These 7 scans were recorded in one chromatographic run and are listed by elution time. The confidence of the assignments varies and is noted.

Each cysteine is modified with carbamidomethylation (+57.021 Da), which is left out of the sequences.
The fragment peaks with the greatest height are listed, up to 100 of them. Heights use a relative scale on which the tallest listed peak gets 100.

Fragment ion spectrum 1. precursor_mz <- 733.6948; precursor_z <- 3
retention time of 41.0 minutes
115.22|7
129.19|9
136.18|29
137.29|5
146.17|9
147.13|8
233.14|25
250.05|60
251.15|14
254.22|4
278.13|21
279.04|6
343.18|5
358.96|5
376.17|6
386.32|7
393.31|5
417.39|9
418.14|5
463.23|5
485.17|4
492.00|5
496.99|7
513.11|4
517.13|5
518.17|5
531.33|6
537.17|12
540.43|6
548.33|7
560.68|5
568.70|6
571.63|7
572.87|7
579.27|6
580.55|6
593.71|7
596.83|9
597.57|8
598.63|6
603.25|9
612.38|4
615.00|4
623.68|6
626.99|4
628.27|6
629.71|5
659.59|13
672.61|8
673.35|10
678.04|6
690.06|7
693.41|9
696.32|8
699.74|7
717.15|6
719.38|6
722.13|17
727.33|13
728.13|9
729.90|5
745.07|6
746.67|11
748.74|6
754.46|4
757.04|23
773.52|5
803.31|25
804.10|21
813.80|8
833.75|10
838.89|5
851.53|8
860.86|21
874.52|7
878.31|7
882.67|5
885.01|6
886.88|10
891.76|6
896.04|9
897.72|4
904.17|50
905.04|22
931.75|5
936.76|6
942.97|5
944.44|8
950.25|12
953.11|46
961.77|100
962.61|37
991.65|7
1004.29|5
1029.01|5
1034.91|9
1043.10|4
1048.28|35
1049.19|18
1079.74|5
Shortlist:
  NYDSNN[+0.9840]FSDLKQINKGNVK, probability 45%
  NYDSN[+0.9840]NFSDLKQINKGNVK, probability 35%
  NYDSNNFSDLKQ[+0.9840]INKGNVK, probability 10%
Peak annotations, taking the likeliest candidate:
m/z 417.39: y4
m/z 659.59: y6 +NK
m/z 803.31: y14++
m/z 860.86: y15++ +N
m/z 904.17: y16++ +S
m/z 603.25: y16+++
m/z 961.77: y17++ +D
m/z 1043.10: y18++ +Y
m/z 278.13: b2 +NY
m/z 129.19: y1-H2O
m/z 250.05: a2
m/z 136.18: immonium Y

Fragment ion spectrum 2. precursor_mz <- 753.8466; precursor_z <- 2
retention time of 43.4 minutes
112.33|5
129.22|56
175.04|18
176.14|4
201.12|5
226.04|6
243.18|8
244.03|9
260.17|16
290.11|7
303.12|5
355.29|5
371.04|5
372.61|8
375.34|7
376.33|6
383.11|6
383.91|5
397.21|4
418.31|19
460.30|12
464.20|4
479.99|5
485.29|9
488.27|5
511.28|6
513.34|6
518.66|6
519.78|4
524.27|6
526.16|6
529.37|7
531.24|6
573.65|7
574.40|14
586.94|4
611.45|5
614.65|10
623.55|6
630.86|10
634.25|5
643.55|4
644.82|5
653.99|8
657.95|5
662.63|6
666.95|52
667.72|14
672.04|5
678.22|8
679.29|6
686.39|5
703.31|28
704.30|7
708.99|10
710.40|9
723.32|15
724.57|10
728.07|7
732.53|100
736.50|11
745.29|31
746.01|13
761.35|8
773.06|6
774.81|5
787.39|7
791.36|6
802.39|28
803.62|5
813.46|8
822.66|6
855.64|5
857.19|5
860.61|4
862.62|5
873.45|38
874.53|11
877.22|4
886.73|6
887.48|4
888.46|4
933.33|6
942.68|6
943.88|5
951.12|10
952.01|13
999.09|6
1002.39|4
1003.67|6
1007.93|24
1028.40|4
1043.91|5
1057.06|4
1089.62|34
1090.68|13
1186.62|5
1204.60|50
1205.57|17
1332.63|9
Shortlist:
  [+43.0058]-MKDSEAVENAVDR, probability 85%
Mods: carbamylation on the N-terminus | Cleavages seen: 9 of 12 | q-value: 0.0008
Peak annotations:
m/z 290.11: y2 +DR
m/z 460.30: y4 +AV
m/z 574.40: y5 +N
m/z 703.31: y6 +E
m/z 802.39: y7 +V
m/z 873.45: y8 +A
m/z 1002.39: y9 +E
m/z 1089.62: y10 +S
m/z 1204.60: y11 +D
m/z 303.12: b2 +[+43.0058]-MK
m/z 418.31: b3 +D
m/z 634.25: b5 +SE
m/z 933.33: b8 +AVE
m/z 686.39: y6-NH3
m/z 1186.62: y11-H2O
m/z 488.27: b4-NH3
m/z 787.39: b7-NH3
m/z 175.04: b1 or y1
m/z 666.95: y12++ or b12++
m/z 1332.63: y12 or b12
m/z 745.29: parent-H2O++
m/z 704.30: y6 M+1
m/z 874.53: y8 M+1
m/z 1090.68: y10 M+1
m/z 1205.57: y11 M+1

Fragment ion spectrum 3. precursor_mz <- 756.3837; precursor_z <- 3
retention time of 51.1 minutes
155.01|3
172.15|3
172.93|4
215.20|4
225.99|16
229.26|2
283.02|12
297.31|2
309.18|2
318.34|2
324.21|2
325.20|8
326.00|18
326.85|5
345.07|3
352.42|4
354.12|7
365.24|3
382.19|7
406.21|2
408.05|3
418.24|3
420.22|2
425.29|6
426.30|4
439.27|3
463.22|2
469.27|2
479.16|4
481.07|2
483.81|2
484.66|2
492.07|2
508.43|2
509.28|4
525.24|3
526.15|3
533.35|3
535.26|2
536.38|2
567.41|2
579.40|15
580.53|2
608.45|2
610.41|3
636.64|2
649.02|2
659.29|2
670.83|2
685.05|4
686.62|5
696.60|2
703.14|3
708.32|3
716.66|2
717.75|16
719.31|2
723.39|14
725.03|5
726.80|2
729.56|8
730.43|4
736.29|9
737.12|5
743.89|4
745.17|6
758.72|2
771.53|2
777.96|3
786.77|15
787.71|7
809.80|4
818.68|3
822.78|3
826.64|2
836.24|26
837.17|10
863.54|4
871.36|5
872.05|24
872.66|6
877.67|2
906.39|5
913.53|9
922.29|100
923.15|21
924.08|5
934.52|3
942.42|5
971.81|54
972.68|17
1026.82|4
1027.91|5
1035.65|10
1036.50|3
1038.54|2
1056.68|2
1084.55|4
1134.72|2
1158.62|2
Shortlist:
  [+43.0058]-GPQVTAVNSVDTSTAEAAPPRR, probability 75%
Peak annotations:
m/z 525.24: y4
m/z 729.56: y14++
m/z 786.77: y15++ +N
m/z 922.29: y18++ +TAV
m/z 971.81: y19++ +V
m/z 1035.65: y20++ +Q
m/z 723.39: y21+++ +P
m/z 326.00: b3 +[+43.0058]-GPQ
m/z 425.29: b4 +V
m/z 526.15: b5 +T
m/z 736.29: b15++
m/z 509.28: b5-NH3
m/z 836.24: y16++ or b17++

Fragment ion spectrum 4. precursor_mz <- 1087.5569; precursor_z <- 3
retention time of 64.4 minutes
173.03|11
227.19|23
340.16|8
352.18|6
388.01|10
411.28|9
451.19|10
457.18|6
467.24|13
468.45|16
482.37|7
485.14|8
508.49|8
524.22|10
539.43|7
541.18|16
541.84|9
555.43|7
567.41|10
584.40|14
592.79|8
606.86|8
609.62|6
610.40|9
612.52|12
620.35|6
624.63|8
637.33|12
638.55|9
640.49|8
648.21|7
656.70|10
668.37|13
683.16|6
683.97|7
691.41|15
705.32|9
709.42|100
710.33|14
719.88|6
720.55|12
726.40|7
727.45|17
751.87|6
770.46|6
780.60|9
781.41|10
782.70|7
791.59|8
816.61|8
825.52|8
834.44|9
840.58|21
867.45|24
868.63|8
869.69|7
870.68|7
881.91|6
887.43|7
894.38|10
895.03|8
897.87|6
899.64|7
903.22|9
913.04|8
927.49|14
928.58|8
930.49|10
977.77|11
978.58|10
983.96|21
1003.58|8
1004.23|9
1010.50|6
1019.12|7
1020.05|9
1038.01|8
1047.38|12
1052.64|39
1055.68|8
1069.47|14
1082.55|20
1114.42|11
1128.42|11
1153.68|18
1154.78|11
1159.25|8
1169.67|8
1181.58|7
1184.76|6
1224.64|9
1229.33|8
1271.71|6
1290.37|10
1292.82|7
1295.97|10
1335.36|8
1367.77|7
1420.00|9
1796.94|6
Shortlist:
  GSADRLTLIQGGPAGATTGVAAAATGQSAPAGGTVHA, probability 90%
Mods: none | Cleavages seen: 15 of 36
Peak annotations:
m/z 227.19: y2 +HA
m/z 541.18: y6
m/z 612.52: y7 +A
m/z 709.42: y8 +P
m/z 780.60: y9 +A
m/z 867.45: y10 +S
m/z 1052.64: y12 +GQ
m/z 1153.68: y13 +T
m/z 1224.64: y14 +A
m/z 683.97: y16++ +AA
m/z 927.49: b9
m/z 1055.68: b10 +Q
m/z 1169.67: b12 +GG
m/z 834.44: b18++
m/z 983.96: b22++
m/z 1019.12: b23++ +A
m/z 691.41: y8-H2O
m/z 1271.71: y30-H2O++
m/z 825.52: b18-H2O++
m/z 899.64: a9
m/z 710.33: y8 M+1
m/z 868.63: y10 M+1
m/z 928.58: b9 M+1
m/z 1154.78: y13 M+1

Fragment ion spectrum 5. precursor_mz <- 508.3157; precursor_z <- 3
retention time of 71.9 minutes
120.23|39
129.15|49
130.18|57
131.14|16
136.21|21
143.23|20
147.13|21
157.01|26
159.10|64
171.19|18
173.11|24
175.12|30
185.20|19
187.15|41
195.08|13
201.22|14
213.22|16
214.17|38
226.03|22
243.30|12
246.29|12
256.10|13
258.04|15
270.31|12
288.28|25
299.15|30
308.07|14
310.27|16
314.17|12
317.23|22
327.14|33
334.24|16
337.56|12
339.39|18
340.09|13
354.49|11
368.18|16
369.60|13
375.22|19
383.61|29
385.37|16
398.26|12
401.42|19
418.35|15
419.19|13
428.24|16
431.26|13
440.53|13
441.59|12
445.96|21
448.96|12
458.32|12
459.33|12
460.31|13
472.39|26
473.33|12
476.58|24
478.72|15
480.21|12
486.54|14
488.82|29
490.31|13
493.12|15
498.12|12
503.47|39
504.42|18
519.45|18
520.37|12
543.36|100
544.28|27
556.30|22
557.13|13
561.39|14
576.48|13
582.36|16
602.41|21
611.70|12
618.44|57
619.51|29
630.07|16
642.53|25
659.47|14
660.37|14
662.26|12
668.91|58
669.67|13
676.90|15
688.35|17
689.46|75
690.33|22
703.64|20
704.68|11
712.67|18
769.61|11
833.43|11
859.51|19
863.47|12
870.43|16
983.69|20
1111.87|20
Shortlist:
  VSPQKLN[+0.9840]LVAALIR, probability 95%
Mods: deamidation on N7 | Cleavages seen: 10 of 13 | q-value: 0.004
Peak annotations:
m/z 175.12: y1 +R
m/z 288.28: y2 +I
m/z 401.42: y3 +L
m/z 472.39: y4 +A
m/z 543.36: y5 +A
m/z 642.53: y6 +V
m/z 983.69: y9 +LN[+0.9840]L
m/z 668.91: y12++ +PQK
m/z 712.67: y13++ +S
m/z 187.15: b2 +VS
m/z 327.14: b6++
m/z 618.44: b12++
m/z 159.10: a2
m/z 544.28: y5 M+1

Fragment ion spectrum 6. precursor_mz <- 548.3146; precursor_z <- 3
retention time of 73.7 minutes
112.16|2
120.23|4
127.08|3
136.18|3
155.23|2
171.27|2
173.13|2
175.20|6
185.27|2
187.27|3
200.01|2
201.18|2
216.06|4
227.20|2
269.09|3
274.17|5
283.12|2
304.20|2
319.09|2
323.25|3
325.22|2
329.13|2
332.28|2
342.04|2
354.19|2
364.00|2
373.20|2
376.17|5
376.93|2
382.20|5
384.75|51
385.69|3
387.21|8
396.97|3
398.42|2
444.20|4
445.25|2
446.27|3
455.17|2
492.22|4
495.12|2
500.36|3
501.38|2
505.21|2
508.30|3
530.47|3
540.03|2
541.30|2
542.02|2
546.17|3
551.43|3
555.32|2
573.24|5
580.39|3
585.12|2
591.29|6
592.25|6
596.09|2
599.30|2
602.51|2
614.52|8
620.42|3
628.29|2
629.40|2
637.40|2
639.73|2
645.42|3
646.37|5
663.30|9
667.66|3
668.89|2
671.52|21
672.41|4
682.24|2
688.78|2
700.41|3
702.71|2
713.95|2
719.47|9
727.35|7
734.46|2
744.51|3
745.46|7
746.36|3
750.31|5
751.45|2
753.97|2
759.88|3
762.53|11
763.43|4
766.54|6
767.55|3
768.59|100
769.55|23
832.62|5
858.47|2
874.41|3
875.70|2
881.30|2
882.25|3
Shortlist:
  [+43.0058]-KFGSEAVIPGNIIVR, probability 55%
  K[+43.0058]FGSEAVIPGNIIVR, probability 30%
Peak annotations, taking the likeliest candidate:
m/z 175.20: y1 +R
m/z 274.17: y2 +V
m/z 387.21: y3 +I
m/z 500.36: y4 +I
m/z 614.52: y5 +N
m/z 671.52: y6 +G
m/z 768.59: y7 +P
m/z 384.75: y7++
m/z 592.25: b5
m/z 663.30: b6 +A
m/z 762.53: b7 +V
m/z 120.23: immonium F
m/z 672.41: y6 M+1
m/z 763.43: b7 M+1
m/z 769.55: y7 M+1

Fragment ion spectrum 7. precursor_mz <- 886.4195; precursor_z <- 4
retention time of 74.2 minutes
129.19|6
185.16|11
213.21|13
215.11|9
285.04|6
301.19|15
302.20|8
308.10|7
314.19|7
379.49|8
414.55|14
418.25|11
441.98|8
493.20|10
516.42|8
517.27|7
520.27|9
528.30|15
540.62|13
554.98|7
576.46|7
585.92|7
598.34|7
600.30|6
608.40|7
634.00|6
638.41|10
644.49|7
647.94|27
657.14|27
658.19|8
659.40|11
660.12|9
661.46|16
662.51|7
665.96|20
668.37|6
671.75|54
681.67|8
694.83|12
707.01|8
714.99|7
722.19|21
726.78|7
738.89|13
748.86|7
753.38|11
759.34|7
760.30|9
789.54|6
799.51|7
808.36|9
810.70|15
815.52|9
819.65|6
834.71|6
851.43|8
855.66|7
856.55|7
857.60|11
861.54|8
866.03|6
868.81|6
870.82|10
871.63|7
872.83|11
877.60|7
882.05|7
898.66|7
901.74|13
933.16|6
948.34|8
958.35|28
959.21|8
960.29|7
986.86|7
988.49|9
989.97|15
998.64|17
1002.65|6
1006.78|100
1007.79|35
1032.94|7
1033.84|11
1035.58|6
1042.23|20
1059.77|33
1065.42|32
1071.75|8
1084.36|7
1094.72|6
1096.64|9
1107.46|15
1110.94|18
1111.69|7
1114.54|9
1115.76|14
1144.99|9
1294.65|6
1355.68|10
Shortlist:
  VLTEGFHNESPTFAPN[+0.9840]GQYVMFFRDPGGQGGGK, probability 50%
  VLTEGFHNESPTFAPNGQ[+0.9840]YVMFFRDPGGQGGGK, probability 30%
  VLTEGFHNESPTFAPNGQYVMFFRDPGGQGGGK picked at isotope +1, probability 15%
Peak annotations, taking the likeliest candidate:
m/z 808.36: y15++
m/z 872.83: y16++ +Q
m/z 958.35: y18++ +N[+0.9840]G
m/z 1006.78: y19++ +P
m/z 671.75: y19+++
m/z 810.70: y23+++
m/z 1110.94: y31+++
m/z 213.21: b2 +VL
m/z 314.19: b3 +T
m/z 1114.54: b10
m/z 129.19: y1-H2O
m/z 301.19: y4-NH3
m/z 1294.65: b12-H2O
m/z 185.16: a2
m/z 657.14: y8 or b12++

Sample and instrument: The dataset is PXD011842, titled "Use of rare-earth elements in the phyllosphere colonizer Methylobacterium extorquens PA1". The origin of the sample is Methylorubrum extorquens PA1. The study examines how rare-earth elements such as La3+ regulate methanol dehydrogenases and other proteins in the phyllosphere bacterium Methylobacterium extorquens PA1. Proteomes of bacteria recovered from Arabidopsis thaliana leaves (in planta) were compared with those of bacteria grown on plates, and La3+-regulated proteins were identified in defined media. Experimental condition: strain: PA1; material: bacterial cells. Protein cleavage by trypsin. The mass spectrometer used was Orbitrap Fusion, with HCD as the fragmentation method. Fragments were measured at unit resolution, so match them within 0.5 m/z.